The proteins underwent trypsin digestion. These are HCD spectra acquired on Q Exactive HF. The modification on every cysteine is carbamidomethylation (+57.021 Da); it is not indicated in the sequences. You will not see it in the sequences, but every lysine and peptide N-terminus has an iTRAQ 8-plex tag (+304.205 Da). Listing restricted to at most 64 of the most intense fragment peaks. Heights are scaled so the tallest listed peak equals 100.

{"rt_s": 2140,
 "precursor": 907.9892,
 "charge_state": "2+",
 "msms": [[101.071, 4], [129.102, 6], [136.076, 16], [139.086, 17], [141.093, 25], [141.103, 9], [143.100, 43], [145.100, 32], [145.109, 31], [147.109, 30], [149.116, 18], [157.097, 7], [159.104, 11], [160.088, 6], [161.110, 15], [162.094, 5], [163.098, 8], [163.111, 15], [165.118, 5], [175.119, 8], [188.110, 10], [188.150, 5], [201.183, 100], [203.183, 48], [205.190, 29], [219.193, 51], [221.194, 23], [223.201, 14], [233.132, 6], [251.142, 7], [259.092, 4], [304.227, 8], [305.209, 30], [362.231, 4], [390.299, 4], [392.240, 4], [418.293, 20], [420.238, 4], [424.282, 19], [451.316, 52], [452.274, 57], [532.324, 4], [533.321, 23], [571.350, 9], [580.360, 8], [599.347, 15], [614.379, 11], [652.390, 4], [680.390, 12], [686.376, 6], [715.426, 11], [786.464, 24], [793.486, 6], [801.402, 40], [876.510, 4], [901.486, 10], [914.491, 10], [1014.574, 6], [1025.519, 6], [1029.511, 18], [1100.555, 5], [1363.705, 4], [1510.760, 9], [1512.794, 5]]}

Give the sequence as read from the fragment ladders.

Converting the precursor at m/z 907.9892 (2+) to neutral mass gives 1813.964 Da.

y ions read from the C-terminal end; the starting point is water plus a proton (19.018):
y1 451.316: +432.298 = K(+304.21)
y2 614.379: +163.063 = Y
y3 715.426: +101.047 = T
y4 786.464: +71.038 = A
y5 901.486: +115.022 = tentatively D
y6 1014.574: +113.088 = L/I
y ion 1363.705: +349.131 = a gap, perhaps W + Y
Remainder from the last y ion to MH+: 451.27 = F with the terminal +304.21

b series | from N-terminus | start H+ (1.007):
b1 452.274: +451.267 = F with the terminal +304.21
b2 599.347: +147.073 = F
b3 686.376: +87.029 = S
b4 801.402: +115.026 = D
b5 914.491: +113.089 = L/I
b6 1029.511: +115.020 = tentatively D
b7 1100.555: +71.044 = A
MH+ minus water minus the last b ion: 696.41 = a gap of unknown composition

These steps get as far as FFSDL<gap 115.020>ATYK, leaving the gaps open. I and L are not distinguished.

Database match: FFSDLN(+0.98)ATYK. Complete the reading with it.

The gap of 115.020 is N(+0.98), calculated 115.027.
Its calculated mass is 1813.971 Da, and the precursor gives 1813.964.

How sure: 0.99
Marked peaks: imm. Y at 136.08; intact tag at 305.21; a1 at 424.28; y1 at 451.32; b1 at 452.27; a2 at 571.35; b2 at 599.35; y2 at 614.38; b3 at 686.38; y3 at 715.43; y4 at 786.46; b4 at 801.40; y5 at 901.49; b5 at 914.49; y6 at 1014.57; b6 at 1029.51; b7 at 1100.56; y9 at 1363.71